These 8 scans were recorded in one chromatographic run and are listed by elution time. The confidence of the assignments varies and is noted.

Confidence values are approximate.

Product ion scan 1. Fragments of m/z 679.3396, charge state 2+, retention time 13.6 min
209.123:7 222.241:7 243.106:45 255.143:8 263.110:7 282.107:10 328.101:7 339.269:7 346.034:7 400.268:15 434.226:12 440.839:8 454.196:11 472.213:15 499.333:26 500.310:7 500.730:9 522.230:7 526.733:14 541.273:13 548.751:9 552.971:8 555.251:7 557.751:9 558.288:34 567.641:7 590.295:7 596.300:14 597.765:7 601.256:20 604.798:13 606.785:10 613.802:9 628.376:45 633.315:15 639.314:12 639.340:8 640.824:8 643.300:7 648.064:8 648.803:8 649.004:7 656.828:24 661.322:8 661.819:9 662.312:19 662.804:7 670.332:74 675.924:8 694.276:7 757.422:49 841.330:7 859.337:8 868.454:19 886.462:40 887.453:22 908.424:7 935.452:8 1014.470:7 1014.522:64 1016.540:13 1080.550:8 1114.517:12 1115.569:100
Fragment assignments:
* 243.106 = b2
* 400.268 = y3
* 454.196 = b4-H2O
* 472.213 = b4
* 499.333 = y4
* 548.751 = b9-H2O^2
* 557.751 = b9^2
* 558.288 = y9^2
* 597.765 = b10-NH3^2
* 601.256 = b5
* 613.802 = y10-NH3^2
* 628.376 = y5
* 670.332 = precursor-H2O^2
* 757.422 = y6
* 841.330 = b7-H2O
* 859.337 = b7
* 868.454 = y7-H2O
* 886.462 = y7
* 1014.522 = y8
* 1114.517 = b9
* 1115.569 = y9
Top hit: (cam)-GQTQEEEVRPK
Posterior probability: 65%
Also possible: none in contention

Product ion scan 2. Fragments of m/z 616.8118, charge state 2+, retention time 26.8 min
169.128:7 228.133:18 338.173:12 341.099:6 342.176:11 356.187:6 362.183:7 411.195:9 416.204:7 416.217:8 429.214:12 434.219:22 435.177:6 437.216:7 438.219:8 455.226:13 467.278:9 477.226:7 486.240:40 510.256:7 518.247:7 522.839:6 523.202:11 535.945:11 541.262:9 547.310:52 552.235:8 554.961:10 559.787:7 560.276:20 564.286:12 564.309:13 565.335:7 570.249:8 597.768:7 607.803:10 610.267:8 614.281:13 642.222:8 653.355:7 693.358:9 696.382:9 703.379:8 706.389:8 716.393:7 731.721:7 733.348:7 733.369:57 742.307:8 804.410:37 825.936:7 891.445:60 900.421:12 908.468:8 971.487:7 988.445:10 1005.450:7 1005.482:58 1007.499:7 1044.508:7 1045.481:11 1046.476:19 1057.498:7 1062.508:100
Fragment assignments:
* 228.133 = b2
* 342.176 = b3
* 411.195 = b4-H2O
* 416.217 = y4-H2O
* 429.214 = b4
* 434.219 = y4
* 437.216 = y9-H2O^2
* 547.310 = y5
* 607.803 = precursor-H2O^2
* 733.369 = y7
* 804.410 = y8
* 891.445 = y9
* 988.445 = y10-NH3
* 1005.482 = y10
* 1044.508 = y11-H2O
* 1045.481 = y11-NH3
* 1062.508 = y11
Top hit: (cam)-LGNSADALESAK
Posterior probability: 70%
Also possible: none in contention

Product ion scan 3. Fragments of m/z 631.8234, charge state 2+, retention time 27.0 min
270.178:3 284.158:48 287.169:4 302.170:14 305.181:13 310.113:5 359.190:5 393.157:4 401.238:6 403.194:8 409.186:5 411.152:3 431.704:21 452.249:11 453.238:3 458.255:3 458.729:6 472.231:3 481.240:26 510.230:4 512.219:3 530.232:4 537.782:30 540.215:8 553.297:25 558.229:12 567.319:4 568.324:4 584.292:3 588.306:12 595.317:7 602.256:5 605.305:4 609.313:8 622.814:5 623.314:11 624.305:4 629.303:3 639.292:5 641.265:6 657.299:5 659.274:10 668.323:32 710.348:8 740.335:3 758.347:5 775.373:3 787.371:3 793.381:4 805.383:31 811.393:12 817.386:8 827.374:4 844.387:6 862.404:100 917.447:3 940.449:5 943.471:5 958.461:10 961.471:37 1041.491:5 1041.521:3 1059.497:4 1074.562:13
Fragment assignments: none made
Top hit: not identified

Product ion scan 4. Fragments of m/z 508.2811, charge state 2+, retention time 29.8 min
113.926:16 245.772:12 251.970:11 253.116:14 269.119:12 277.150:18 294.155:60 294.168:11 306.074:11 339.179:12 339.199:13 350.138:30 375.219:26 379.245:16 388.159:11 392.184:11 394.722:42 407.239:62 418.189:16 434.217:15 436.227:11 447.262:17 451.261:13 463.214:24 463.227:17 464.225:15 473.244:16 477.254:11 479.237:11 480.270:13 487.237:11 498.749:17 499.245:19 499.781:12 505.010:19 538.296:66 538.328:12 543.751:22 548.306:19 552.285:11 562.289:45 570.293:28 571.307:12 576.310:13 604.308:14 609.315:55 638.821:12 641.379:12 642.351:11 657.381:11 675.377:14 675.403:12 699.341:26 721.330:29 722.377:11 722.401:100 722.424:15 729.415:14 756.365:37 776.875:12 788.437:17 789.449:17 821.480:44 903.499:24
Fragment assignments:
* 294.155 = b3
* 375.219 = y3
* 379.245 = a4
* 407.239 = b4
* 463.214 = int. LYAD
* 552.285 = b5-H2O
* 570.293 = b5
* 609.315 = y5
* 722.401 = y6
* 756.365 = b7
* 821.480 = y7
Top hit: GHVLYADIK
Posterior probability: 95%
Also possible: none in contention
Mods: none; Theoretical neutral mass: 1014.5498 Da

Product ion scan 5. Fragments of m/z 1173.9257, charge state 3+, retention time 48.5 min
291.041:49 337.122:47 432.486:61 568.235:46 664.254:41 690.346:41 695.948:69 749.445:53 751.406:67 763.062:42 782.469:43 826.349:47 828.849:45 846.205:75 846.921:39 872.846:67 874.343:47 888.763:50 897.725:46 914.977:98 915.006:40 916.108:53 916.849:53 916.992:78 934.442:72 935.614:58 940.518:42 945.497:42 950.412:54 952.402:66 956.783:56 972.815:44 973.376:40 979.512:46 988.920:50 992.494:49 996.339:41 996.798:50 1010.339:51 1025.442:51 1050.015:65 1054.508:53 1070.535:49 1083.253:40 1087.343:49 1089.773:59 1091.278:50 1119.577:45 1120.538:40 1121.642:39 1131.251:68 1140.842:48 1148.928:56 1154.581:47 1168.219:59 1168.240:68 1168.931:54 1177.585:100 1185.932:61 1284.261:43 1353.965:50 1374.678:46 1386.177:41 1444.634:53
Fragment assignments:
* 751.406 = b7
* 914.977 = y18^2
* 934.442 = b19-NH3^2
* 992.494 = b10
Top hit: EDKPPLAPSGGTEGPEQPPPPC(cam)PSQTGSPPVGLIK selected as M+1
Posterior probability: 40%
Also possible: none in contention

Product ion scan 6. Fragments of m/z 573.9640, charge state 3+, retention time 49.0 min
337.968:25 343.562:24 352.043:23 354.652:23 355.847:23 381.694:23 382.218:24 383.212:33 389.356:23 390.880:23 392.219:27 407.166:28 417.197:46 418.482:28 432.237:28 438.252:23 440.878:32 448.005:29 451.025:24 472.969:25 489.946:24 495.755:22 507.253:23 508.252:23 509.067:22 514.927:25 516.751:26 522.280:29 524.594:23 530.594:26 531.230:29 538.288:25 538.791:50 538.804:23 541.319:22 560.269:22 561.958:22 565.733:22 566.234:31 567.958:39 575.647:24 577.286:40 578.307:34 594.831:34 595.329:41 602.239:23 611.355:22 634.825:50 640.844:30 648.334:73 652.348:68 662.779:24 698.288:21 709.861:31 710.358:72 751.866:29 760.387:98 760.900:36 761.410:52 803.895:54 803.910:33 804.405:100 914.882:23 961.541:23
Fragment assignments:
* 383.212 = y3
* 417.197 = b4
* 507.253 = y13^3
* 538.288 = y9^2
* 560.269 = y4-NH3
* 567.958 = precursor-H2O^3
* 577.286 = y4
* 594.831 = y10^2
* 595.329 = y10^2 isotope
* 648.334 = y5
* 652.348 = y11^2
* 709.861 = y12^2
* 751.866 = y13-NH3^2
* 760.387 = y13^2
* 761.410 = y6
* 803.895 = y14^2
* 961.541 = y8
Top hit: LSTDDLNSLIAH(cam)AHR
Posterior probability: 70%
Also possible: none in contention

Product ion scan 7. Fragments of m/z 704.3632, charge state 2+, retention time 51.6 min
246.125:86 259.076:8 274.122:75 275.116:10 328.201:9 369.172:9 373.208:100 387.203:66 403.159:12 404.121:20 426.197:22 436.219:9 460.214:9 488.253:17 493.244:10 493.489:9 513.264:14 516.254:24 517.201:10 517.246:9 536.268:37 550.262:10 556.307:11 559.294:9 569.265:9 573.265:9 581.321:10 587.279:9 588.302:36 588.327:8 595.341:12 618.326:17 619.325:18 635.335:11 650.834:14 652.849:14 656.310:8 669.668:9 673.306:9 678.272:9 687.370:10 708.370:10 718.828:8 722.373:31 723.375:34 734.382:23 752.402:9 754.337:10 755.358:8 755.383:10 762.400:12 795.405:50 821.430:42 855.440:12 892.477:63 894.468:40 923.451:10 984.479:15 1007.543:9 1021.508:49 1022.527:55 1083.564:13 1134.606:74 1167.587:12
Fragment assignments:
* 246.125 = a2
* 274.122 = b2
* 373.208 = y3
* 387.203 = b3
* 488.253 = a4
* 516.254 = b4
* 536.268 = y4
* 559.294 = y10-NH3^2
* 569.265 = b5-H2O
* 587.279 = b5
* 635.335 = y5
* 722.373 = y6
* 755.383 = b7-H2O
* 821.430 = y7
* 892.477 = y8
* 1021.508 = y9
* 1134.606 = y10
Top hit: C(cam)LLEAVSVYPEK
Posterior probability: 99%
Also possible: none in contention
Mods: carbamidomethylation on C1; Theoretical neutral mass: 1406.7116 Da

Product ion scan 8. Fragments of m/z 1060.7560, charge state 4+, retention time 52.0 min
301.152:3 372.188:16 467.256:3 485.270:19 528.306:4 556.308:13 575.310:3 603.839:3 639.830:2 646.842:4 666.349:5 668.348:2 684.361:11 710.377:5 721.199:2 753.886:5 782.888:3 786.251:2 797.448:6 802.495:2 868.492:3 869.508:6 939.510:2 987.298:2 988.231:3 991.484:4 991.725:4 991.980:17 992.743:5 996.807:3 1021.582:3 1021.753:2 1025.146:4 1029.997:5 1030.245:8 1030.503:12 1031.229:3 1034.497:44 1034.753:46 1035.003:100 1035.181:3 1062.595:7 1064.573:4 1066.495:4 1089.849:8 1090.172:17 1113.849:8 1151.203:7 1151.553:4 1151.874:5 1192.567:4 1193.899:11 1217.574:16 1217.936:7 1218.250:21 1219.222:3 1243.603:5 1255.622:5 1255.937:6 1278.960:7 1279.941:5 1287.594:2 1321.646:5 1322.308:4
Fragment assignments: none made
Top hit: no confident match

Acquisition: The sample is from Homo sapiens. Experimental condition: strain: FreeStyle 293-F; material: cells; treatment: biotinylated GCGR agonist; dose: 1 µM; time: 10 min. enzyme=trypsin.